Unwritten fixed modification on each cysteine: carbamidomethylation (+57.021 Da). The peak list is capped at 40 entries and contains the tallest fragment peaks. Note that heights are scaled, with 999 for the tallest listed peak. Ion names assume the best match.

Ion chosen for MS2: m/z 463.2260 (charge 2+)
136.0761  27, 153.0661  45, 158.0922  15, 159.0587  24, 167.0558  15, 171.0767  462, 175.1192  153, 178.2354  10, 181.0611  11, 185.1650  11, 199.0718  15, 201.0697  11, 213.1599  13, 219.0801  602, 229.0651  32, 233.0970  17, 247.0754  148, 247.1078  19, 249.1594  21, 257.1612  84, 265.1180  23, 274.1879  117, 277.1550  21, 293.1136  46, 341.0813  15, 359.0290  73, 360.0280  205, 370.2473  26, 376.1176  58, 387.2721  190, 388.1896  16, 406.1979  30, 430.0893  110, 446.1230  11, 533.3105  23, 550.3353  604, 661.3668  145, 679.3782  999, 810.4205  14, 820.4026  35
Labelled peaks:
- 136.0761: imm Y
- 158.0922: y1-NH3
- 175.1192: y1
- 185.1650: IV-CO internal
- 213.1599: IV internal
- 219.0801: a2
- 229.0651: b2-H2O
- 247.0754: b2
- 249.1594: YI-CO internal
- 257.1612: y2-NH3
- 265.1180: EY-CO internal
- 274.1879: y2
- 277.1550: YI internal
- 293.1136: EY internal
- 370.2473: y3-NH3
- 376.1176: b3
- 387.2721: y3
- 388.1896: EYI-H2O internal
- 406.1979: EYI internal
- 533.3105: y4-NH3
- 550.3353: y4
- 661.3668: y5-H2O
- 679.3782: y5
- 810.4205: y6
Peptide candidates:
1. DMEYIVR, probability 99%
PTMs: none
Formula: C40H64N10O13S
Precursor error: -0.1 ppm
Matched intensity: 76%

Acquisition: Organisms in this study: Spodoptera frugiperda and Trichoplusia ni. Experimental condition: strain: High Five; material: cells; extract: tryptic peptides, high pH reversed-phase prefractionated; method: MaxQuant Andromeda peak list, HCD FTMS. Peptides were produced with trypsin as the protease. Multiply charged fragments may be listed at their singly charged m/z, since the data were charge-deconvoluted.